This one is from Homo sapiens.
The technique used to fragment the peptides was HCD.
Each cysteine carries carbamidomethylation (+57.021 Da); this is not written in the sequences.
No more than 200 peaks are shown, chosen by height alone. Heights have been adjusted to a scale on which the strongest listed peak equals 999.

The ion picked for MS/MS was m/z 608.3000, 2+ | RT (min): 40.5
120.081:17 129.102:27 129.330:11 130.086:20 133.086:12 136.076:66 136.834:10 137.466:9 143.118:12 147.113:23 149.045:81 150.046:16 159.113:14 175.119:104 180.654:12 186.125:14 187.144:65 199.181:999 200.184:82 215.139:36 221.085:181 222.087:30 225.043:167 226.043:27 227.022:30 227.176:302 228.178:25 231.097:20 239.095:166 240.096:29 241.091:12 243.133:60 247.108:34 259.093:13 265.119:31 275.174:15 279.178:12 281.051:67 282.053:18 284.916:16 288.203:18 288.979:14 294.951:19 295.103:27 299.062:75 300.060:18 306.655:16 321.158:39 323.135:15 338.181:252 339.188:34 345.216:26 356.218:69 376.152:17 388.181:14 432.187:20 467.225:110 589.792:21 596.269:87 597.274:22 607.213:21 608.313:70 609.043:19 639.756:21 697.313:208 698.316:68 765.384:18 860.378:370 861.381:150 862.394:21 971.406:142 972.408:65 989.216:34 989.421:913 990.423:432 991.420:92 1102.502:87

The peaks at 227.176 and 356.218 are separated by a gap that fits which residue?
Spacing 129.042 -> glutamate (E), residue mass 129.043.

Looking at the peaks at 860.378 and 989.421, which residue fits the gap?
The residue mass of glutamate (E) is 129.043, which matches the gap of 129.043.

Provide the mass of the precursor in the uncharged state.
1214.585 Da, which is the difference m/z − 1.00728 multiplied by 2.

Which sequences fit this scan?
1. IIEYTEEYR - very high, 99%

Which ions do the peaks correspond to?
- 175.119: y1 +R
- 338.181: y2 +Y
- 467.225: y3 +E
- 596.269: y4 +E
- 697.313: y5 +T
- 860.378: y6 +Y
- 989.421: y7 +E
- 1102.502: y8 +I
- 227.176: b2 +II
- 356.218: b3 +E
- 321.158: y2-NH3
- 971.406: y7-H2O
- 199.181: a2
- 215.139: int(IE-CO)
- 231.097: int(TE)
- 243.133: int(IE)
- 247.108: int(YT-H2O)
- 259.093: int(EE)
- 265.119: int(YT)
- 136.076: immonium Y
- 200.184: a2 isotope
- 228.178: b2 isotope
- 339.188: y2 isotope
- 597.274: y4 isotope
- 698.316: y5 isotope
- 861.381: y6 isotope
- 972.408: y7-H2O isotope
- 990.423: y7 isotope
- 991.420: y7 2nd isotope

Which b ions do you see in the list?
b2 and b3.